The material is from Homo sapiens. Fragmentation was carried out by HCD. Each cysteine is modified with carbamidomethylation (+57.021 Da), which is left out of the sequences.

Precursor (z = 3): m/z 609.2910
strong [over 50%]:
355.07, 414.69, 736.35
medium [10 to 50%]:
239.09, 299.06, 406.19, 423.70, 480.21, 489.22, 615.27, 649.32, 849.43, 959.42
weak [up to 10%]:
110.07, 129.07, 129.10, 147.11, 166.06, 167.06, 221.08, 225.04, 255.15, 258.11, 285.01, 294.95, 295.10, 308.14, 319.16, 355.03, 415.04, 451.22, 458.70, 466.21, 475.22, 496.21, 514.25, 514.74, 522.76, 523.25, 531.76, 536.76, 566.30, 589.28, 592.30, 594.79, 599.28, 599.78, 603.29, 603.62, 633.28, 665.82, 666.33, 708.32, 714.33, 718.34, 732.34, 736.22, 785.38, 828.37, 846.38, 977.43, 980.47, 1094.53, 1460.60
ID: Q[+0.9840]QTHHVNMISGSVSGDK
How sure: high, 95%
Modifications: deamidation on Q1
Monoisotopic mass: 1824.8425 Da
Precursor mass error: +4.8 ppm
Share of listed intensity explained: 70%
Backbone bonds with an ion: 12 of 16
Taxon: Homo sapiens
Neutral mass: 1824.851 Da
Order not fixed by the main ion series: Q1-Q2, T3-H4, S12-V13, G15-D16
Matched peaks: 110.07 -> imm. H | 129.10 -> y1-H2O | 147.11 -> y1 | 258.11 -> b2 | 308.14 -> b5-H2O++ | 319.16 -> y3 | 406.19 -> y4 | 414.69 -> b7-H2O++ | 423.70 -> b7++ | 480.21 -> b8-H2O++ | 489.22 -> b8++ | 496.21 -> b4 | 536.76 -> b9-H2O++ | 589.28 -> b10++ | 592.30 -> y6 | 603.29 -> precursor-H2O+++ | 603.62 -> precursor-NH3+++ | 615.27 -> b5-H2O | 633.28 -> b5 | 649.32 -> y7 | 665.82 -> y13++ | 666.33 -> y13++ M+1 | 714.33 -> b6-H2O | 718.34 -> y8-H2O | 732.34 -> b6 | 736.35 -> y8 | 828.37 -> b7-H2O | 846.38 -> b7 | 849.43 -> y9 | 959.42 -> b8-H2O | 977.43 -> b8 | 980.47 -> y10 | 1094.53 -> y11